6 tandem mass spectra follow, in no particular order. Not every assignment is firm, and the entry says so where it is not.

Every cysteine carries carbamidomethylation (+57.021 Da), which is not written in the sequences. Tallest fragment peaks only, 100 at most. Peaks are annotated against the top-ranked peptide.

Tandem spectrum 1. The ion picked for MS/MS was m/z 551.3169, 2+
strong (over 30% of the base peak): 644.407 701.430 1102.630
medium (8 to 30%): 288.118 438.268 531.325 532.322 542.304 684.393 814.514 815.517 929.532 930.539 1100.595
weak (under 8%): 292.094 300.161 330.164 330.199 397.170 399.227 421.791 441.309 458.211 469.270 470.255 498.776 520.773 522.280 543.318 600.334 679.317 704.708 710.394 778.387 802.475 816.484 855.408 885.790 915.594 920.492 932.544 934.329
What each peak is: y_4 = 531.325; y_5 +L = 644.407; y_6 +G = 701.430; y_7 +L = 814.514; y_8 +D = 929.532; b_3 +ATD = 288.118; int(TDL) = 330.164; y_7 M+1 = 815.517
Leading candidate: ATDLGLGK[Lactyl]VR
Estimated confidence: probable
Mods: lactylation on K8
Formula: C47H84N14O16
Protein: Proton-coupled zinc antiporter SLC30A9, mitochondrial (Slc30a9, Q5IRJ6)

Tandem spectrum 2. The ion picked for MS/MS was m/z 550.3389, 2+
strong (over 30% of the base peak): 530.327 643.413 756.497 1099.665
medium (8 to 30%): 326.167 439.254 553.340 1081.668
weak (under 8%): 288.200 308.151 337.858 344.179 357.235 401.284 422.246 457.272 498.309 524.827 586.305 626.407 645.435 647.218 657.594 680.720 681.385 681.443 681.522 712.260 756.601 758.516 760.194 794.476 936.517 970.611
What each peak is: y_2 +IR = 288.200; y_3 +L = 401.284; y_4 +E = 530.327; y_5 +L = 643.413; y_6 +L = 756.497; y_7 +K[hydroxyisobutyryl] = 970.611; b_2 +EK[hydroxyisobutyryl] = 344.179; b_3 +L = 457.272; b_2-H2O = 326.167; b_3-H2O = 439.254; b_5-H2O = 681.385; b_6-H2O = 794.476; precursor = 1099.665
Leading candidate: EK[hydroxyisobutyryl]LLELIR
Estimated confidence: probable
Other candidates: EK[hydroxyisobutyryl]ILEIIR - outside chance
Mods: hydroxyisobutyrylation on K2
Formula: C50H90N12O15

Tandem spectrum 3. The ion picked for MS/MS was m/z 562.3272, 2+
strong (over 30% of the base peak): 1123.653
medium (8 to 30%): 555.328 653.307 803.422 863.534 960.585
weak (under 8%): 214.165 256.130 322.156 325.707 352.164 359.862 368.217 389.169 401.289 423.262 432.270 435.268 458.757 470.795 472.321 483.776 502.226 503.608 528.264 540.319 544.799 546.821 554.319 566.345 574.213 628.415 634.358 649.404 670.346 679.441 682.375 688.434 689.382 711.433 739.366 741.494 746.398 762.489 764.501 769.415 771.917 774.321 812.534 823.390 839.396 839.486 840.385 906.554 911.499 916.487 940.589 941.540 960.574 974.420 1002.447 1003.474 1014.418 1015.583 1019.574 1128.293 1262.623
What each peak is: y_3 +IFR = 435.268; y_4 +K[hydroxyisobutyryl] = 649.404; y_5 +L = 762.489; y_6 +T = 863.534; y_6²⁺ = 432.270; y_7 +P = 960.585; b_5 = 689.382; y_6-H2O²⁺ = 423.262; precursor = 1123.653
Leading candidate: YPTLK[hydroxyisobutyryl]IFR
Estimated confidence: uncertain
Other candidates: YPTLK[hydroxyisobutyryl]LFR - outside chance

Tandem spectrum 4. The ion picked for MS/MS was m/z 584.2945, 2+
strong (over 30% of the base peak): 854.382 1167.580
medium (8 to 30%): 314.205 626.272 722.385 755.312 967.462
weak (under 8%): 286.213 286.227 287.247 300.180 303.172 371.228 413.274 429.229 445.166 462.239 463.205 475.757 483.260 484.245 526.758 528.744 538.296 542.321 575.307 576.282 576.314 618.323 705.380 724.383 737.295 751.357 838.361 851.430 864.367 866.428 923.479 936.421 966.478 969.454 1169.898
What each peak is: y_2 +QR = 303.172; y_3 +C = 463.205; y_4 +Y = 626.272; y_5 +E = 755.312; y_6 +V = 854.382; y_7 +L = 967.462; y_7²⁺ = 484.245; b_2 +K[Lactyl]L = 314.205; b_3 +V = 413.274; b_4 +E = 542.321; b_5 +Y = 705.380; y_5-H2O = 737.295; a_2 = 286.213; precursor = 1167.580
Leading candidate: K[Lactyl]LVEYCQR
Estimated confidence: favoured

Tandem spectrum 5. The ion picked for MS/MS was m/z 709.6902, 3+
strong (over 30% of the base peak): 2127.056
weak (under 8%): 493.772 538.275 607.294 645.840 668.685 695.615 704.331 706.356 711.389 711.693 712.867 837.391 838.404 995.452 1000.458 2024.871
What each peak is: y_5 = 607.294; y_6 +V = 706.356; y_7 +M = 837.391; y_8 +Y = 1000.458; b_9²⁺ = 645.840; precursor = 2127.056
Leading candidate: VKHK[hydroxyisobutyryl]QCFLYMVCQTAK
Estimated confidence: outside chance
Other candidates: VK[hydroxyisobutyryl]HKQCFLYMVCQTAK - outside chance

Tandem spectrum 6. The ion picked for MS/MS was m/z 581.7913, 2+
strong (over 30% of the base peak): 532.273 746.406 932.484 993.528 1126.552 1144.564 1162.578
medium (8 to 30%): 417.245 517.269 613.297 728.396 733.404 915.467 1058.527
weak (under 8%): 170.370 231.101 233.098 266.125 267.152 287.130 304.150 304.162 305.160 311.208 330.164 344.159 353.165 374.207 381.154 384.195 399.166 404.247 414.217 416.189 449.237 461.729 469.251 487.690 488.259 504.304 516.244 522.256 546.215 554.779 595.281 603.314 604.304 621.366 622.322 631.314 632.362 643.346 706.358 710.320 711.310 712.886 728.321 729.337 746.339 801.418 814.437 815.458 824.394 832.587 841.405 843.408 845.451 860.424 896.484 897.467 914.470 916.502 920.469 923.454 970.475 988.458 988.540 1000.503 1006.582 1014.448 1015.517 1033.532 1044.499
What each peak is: y_2 +ER = 304.162; y_3 +I = 417.245; y_4 +D = 532.273; y_5 +K[hydroxyisobutyryl] = 746.406; y_6 +W = 932.484; y_7 +T = 1033.532; y_7²⁺ = 517.269; b_2 +ET = 231.101; b_4 +WK[hydroxyisobutyryl] = 631.314; b_5 +D = 746.339; b_7 +IE = 988.458; y_2-NH3 = 287.130; y_5-H2O = 728.396; y_6-H2O = 914.470; y_6-NH3 = 915.467; y_7-H2O = 1015.517; b_3-H2O = 399.166; b_4-H2O = 613.297; b_5-H2O = 728.321; b_6-H2O = 841.405; a_4 = 603.314; precursor = 1162.578; int(K[hydroxyisobutyryl]D) = 330.164; int(WK[hydroxyisobutyryl]D) = 516.244
Leading candidate: ETWK[hydroxyisobutyryl]DIER
Estimated confidence: probable
Mods: hydroxyisobutyrylation on K4
Formula: C51H79N13O18
Protein: Thiol S-methyltransferase TMT1B (Tmt1b, Q9DD20)

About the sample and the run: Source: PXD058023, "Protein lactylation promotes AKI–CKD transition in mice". Biological source: Mus musculus. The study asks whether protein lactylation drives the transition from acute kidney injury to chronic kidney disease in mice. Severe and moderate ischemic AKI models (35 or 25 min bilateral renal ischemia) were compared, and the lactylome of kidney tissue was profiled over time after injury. Proteins were subjected to digestion with trypsin. Instrument used: timsTOF Pro. Fragment peaks have been charge-reduced to 1+ wherever their charge could be determined.